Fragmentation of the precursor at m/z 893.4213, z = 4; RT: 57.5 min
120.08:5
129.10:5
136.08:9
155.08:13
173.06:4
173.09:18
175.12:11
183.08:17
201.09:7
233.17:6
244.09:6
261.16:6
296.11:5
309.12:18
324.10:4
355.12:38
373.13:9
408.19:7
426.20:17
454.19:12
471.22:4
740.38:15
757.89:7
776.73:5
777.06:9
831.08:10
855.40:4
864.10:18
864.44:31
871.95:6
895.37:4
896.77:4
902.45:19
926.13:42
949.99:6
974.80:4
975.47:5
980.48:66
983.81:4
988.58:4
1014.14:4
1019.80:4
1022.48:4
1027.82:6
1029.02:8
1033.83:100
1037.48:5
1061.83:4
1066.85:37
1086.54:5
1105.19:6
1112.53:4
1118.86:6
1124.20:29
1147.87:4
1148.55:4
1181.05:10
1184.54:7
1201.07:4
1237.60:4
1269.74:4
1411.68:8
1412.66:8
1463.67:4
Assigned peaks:
| m/z | ion |
|---|---|
| 120.08 | imm. F |
| 136.08 | imm. Y |
| 173.06 | internal GD |
| 173.09 | a2 |
| 175.12 | y1 |
| 183.08 | b2-H2O |
| 201.09 | b2 |
| 244.09 | internal AGD |
| 296.11 | internal C[Carbamidomethyl]Y-CO |
| 324.10 | internal C[Carbamidomethyl]Y |
| 355.12 | b4-H2O |
| 373.13 | b4 |
| 454.19 | b5-H2O |
| 740.38 | y6 |
| 757.89 | y12++ |
| 776.73 | y20+++ |
| 777.06 | y20+++ M+1 |
| 831.08 | y21+++ |
| 855.40 | y7 |
| 864.10 | y22+++ |
| 864.44 | y22+++ M+1 |
| 871.95 | y14++ |
| 902.45 | y23+++ |
| 926.13 | y24+++ |
| 949.99 | y16++ |
| 980.48 | y25+++ |
| 1029.02 | y18++ |
| 1033.83 | y26+++ |
| 1066.85 | y27+++ |
| 1086.54 | y19++ |
| 1105.19 | y28+++ |
| 1112.53 | y9 |
| 1124.20 | y29+++ |
| 1147.87 | y30+++ |
| 1237.60 | y21-NH3++ |
Candidate: EAGDVC[Carbamidomethyl]YADVYRDGTGVVEFVRKEDMTYAVR
Est. probability: 99%
Modified residues: carbamidomethylation on C6 | Molecular formula: C154H236N42O52S2 | Mass error: +0.2 ppm | Protein: Serine/arginine-rich splicing factor 1 (SRSF1, Q07955) | Taxon: Homo sapiens | Precursor neutral mass: 3569.656 Da

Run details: The origin of the sample is Homo sapiens. Sample details: clinical group: histologically normal; time: fetal; material: testis; extract: basic reversed-phase peptide fractionation; method: basic reversed-phase fractionation, LTQ Orbitrap Elite; fraction: 03. The sample was digested using trypsin. MS/MS fragmentation: HCD.